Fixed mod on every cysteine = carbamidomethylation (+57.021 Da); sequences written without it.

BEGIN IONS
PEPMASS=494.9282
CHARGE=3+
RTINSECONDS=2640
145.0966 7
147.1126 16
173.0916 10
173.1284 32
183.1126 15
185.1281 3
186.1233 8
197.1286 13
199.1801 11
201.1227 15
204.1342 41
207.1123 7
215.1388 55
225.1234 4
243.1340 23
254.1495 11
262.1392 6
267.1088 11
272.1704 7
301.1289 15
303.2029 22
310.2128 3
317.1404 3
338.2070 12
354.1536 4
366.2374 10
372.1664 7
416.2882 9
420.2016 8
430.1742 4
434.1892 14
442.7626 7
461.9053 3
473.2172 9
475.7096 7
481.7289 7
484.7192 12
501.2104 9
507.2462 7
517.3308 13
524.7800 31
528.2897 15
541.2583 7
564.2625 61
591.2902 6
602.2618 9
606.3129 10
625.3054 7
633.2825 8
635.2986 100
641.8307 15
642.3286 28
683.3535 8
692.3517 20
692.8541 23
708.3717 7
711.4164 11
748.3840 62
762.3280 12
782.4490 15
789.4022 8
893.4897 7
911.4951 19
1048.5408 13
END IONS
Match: VTAYHEAGHTLVGK - 99%
Mods: none | Mass error: +0.1 ppm | Cleavages seen: 12 of 13 | Protein: ATP-dependent zinc metalloprotease FtsH 1 (ftsH1, Q6MLS7) | Species: Bdellovibrio bacteriovorus | Neutral mass: 1481.763 Da | Order not shown by the fragments: G8-H9
Identified fragments: y1 (147.1126), y2 (204.1342), y3 (303.2029), y4 (416.2882), y5 (517.3308), y7 (711.4164), y8 (782.4490), y9 (911.4951), y10 (1048.5408), y10^2 (524.7800), y11^2 (606.3129), y12^2 (641.8307), y13^2 (692.3517), y13^3 (461.9053), b2 (201.1227), y2-H2O (186.1233), y9-H2O (893.4897), y13-H2O^2 (683.3535), b2-H2O (183.1126), b3-H2O (254.1495), a2 (173.1284), internal AYH (372.1664), internal YHE (430.1742), internal TAYH (473.2172), internal AYHE (501.2104), y13^2 iso1 (692.8541)

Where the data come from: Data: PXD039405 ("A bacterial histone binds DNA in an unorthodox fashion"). Sample details: organism: Bdellovibrio bacteriovorus; material: cells; extract: whole cell extract; method: Q Exactive, HCD, 120 min gradient. Proteolysis: trypsin. The technique used to fragment the peptides was HCD.